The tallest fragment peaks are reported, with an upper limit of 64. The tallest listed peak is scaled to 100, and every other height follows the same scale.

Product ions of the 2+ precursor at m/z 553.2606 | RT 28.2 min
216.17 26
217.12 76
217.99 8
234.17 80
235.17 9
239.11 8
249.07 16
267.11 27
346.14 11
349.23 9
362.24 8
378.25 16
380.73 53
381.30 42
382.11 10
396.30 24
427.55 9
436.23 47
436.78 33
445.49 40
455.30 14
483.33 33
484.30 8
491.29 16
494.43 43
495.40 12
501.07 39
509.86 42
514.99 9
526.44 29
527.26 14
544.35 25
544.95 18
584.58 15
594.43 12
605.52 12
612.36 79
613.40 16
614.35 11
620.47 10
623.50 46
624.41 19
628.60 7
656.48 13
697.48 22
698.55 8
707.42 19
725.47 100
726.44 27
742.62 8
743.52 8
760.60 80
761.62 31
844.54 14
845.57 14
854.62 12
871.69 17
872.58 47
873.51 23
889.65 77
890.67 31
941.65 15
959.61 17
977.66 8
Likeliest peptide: SEEHELFSK
Certainty: high
Other possibilities: -
Mods: none; Elemental formula: C48H72N12O18; Monoisotopic mass: 1104.5088 Da; Explained intensity: 71%; Neutral mass: 1104.507 Da; Cleavage: one end was not made by the enzyme
Ion assignments:
234.17: y2
381.30: y3
494.43: y4
623.50: y5
760.60: y6
380.73: y6++
889.65: y7
445.49: y7++
509.86: y8++
217.12: b2
346.14: b3
483.33: b4
612.36: b5
725.47: b6
872.58: b7
959.61: b8
216.17: y2-H2O
605.52: y5-H2O
742.62: y6-H2O
743.52: y6-NH3
594.43: b5-H2O
707.42: b6-H2O
854.62: b7-H2O
941.65: b8-H2O
544.35: prec-H2O++
382.11: y3 isotope
484.30: b4 isotope
495.40: y4 isotope
613.40: b5 isotope
624.41: y5 isotope
726.44: b6 isotope
761.62: y6 isotope
873.51: b7 isotope
890.67: y7 isotope

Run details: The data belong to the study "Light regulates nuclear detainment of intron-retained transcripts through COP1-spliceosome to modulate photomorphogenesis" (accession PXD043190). Origin (species): Arabidopsis thaliana. The sample: genotype: DCS4 overexpression (Flag tag); treatment: immunoprecipitation bait DCS4 (Flag tag). Protease for the digest: trypsin. Instrument: Orbitrap Fusion; fragmentation: HCD. The fragment scans are low resolution (about ±0.5 m/z).